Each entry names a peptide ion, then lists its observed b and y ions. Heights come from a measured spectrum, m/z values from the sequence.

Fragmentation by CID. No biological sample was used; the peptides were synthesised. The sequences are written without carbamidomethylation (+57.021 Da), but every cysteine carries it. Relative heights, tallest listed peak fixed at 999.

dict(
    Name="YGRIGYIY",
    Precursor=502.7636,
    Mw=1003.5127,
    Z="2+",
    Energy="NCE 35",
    peak_mz=[823.446,182.081,412.227,710.362,295.165,458.229,490.277,355.685,377.193,547.299,628.334,221.092,784.435,421.232,515.250,841.457],
    i=[999,330,320,280,170,160,100,50,50,40,30,20,20,10,10,10],
    ann=["b7","y1","b7 2+","b6","y2","y3","b4","b6 2+","b3","b5","y5","b2","y6","y7 2+","y4","y7"]
)

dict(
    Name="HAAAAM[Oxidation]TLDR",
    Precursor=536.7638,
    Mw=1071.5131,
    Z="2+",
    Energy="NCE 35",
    peak_mz=[864.424,209.103,793.387,935.461,504.278,722.350,351.178,898.409,280.140,468.234,175.119,422.215,651.313,783.382],
    i=[999,390,317,292,171,171,97,97,73,73,49,49,49,24],
    ann=["y8","b2","y7","y9","y4","y6","b4","b9","b3","y9 2+","y1","b5","y5","b8"]
)

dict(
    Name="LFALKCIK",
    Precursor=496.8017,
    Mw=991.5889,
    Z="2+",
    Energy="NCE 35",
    peak_mz=[732.444,440.260,366.725,733.407,548.323,261.160,661.407,332.197,846.491,420.228,879.512,445.281,331.207,573.376,260.197,147.113,274.665,423.749,287.192],
    i=[999,659,536,319,309,288,268,227,175,165,113,82,72,41,31,21,21,21,10],
    ann=["y6","y7 2+","y6 2+","b6","y4","b2","y5","b3","b7","y3","y7","b4","y5 2+","b5","y2","y1","y4 2+","b7 2+","b5 2+"]
)

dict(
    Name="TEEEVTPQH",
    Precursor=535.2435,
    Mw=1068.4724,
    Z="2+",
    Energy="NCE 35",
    peak_mz=[482.236,381.188,839.389,588.251,231.098,689.299,581.304,710.347,489.183,360.140,420.198,284.135,914.410,156.077,484.720],
    i=[999,799,739,529,370,350,260,260,230,130,80,40,30,20,10],
    ann=["y4","y3","y7","b5","b2","b6","y5","y6","b4","b3","y7 2+","y2","b8","y1","y8 2+"]
)

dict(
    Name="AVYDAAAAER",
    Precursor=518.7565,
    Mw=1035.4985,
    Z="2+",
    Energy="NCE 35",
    peak_mz=[866.400,433.704,446.236,703.337,375.199,591.277,662.314,588.310,171.113,304.162,449.203,733.352,334.176,175.119,862.394,483.238],
    i=[999,779,450,310,300,280,250,230,150,150,140,120,90,80,70,40],
    ann=["y8","y8 2+","y4","y7","y3","b6","b7","y6","b2","y2","b4","b8","b3","y1","b9","y9 2+"]
)

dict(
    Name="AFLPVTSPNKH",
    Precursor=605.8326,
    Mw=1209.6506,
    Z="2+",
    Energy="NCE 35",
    peak_mz=[440.238,879.468,1055.588,496.780,683.347,219.113,570.314,582.299,332.197,528.318,495.267,782.416,813.451,398.215,716.398,927.493,992.552,629.366,391.711,429.250,342.177],
    i=[999,999,480,390,220,190,140,130,100,90,80,70,70,60,40,40,40,30,20,20,10],
    ann=["y8 2+","y8","b10","y9 2+","y6","b2","y10 2+","y5","b3","b5","y4","y7","b8","y3","b7","b9","y9","b6","y7 2+","b4","y6 2+"]
)

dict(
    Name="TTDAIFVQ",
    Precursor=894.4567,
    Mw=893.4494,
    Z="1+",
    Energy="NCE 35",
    peak_mz=[748.388,649.319,502.251,393.213,506.297,389.167,692.361,318.130,577.334],
    i=[999,400,130,120,50,30,30,20,10],
    ann=["b7","b6","b5","y3","y4","b4","y6","b3","y5"]
)

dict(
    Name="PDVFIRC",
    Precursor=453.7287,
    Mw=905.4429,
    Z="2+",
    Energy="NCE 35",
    peak_mz=[595.302,213.087,694.370,312.155,448.234,809.397,335.150,728.409,179.048,572.308,364.708,298.155,459.224],
    i=[999,879,859,509,360,310,300,300,180,120,90,20,20],
    ann=["y4","b2","y5","b3","y3","y6","y2","b6","y1","b5","b6 2+","y4 2+","b4"]
)

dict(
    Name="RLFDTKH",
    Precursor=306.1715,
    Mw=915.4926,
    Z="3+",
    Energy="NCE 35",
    peak_mz=[193.113,324.161,532.288,156.077,270.192,284.172,385.219,417.261,500.246,250.627,266.648],
    i=[999,589,400,120,60,20,20,20,20,10,10],
    ann=["y3 2+","y5 2+","b4","y1","b2","y2","y3","b3","y4","y4 2+","b4 2+"]
)

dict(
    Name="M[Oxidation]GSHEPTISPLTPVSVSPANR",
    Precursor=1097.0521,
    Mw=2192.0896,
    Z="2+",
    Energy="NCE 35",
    peak_mz=[1635.906,1324.722,926.505,1237.690,558.198,869.382,956.414,544.284,730.384,1027.553,1267.599,951.508,457.252,1764.949,1437.806,1463.720,1649.820,429.155,1166.551,643.352,818.457,952.975,995.024,1736.852,756.298,825.414,1538.854,527.237,829.453,882.978,1053.467,1140.637,655.250,732.364,1023.534],
    i=[999,789,679,659,380,280,200,180,150,150,140,130,100,100,90,70,70,60,60,50,40,40,40,40,30,30,30,20,20,20,20,20,10,10,10],
    ann=["y16","y13","y9","y12","b5","b8","b9","y5","y7","y10","b12","y18 2+","y4","y17","y14","b14","b16","b4","b11","y6","y16 2+","b19 2+","y19 2+","b17","b7","b16 2+","y15","b10 2+","y8","y17 2+","b10","y11","b6","b14 2+","y20 2+"]
)

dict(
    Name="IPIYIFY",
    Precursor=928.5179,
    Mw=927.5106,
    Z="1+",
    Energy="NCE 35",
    peak_mz=[747.444,487.292,600.376,815.434,605.297,329.150,324.228,718.381],
    i=[999,979,929,120,110,100,30,20],
    ann=["b6","b4","b5","y6","y4","y2","b3","y5"]
)

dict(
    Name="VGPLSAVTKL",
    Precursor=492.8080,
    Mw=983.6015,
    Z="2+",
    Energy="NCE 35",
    peak_mz=[414.763,427.261,618.382,624.372,725.419,443.274,361.245,454.266,531.350,828.519,853.514,367.234,460.313,525.303,885.540,260.197,731.466,157.097,254.150],
    i=[999,170,140,140,120,100,70,70,70,70,70,60,60,60,50,40,20,10,10],
    ann=["y8 2+","b9 2+","y6","b7","b8","y9 2+","y3","b5","y5","y8","b9","b4","y4","b6","y9","y2","y7","b2","b3"]
)

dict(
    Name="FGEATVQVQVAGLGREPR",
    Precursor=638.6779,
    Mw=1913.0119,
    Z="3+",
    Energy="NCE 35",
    peak_mz=[755.428,790.947,704.905,655.370,855.480,883.979,591.341,405.177,272.172,334.140,541.807,605.293,205.097,506.225,821.931,201.111,477.778,557.315,392.725,428.243,614.337,733.352,757.410,784.442,727.421,832.420],
    i=[999,839,719,619,420,390,190,110,100,90,70,70,60,40,40,30,30,30,20,20,20,20,20,20,10,10],
    ann=["y14 2+","y15 2+","y13 2+","y12 2+","y8","y17 2+","y11 2+","b4","y2","b3","y10 2+","b6","b2","b5","b16 2+","y3 2+","y9 2+","y4","y7 2+","y8 2+","y5","b7","b15 2+","y7","y6","b8"]
)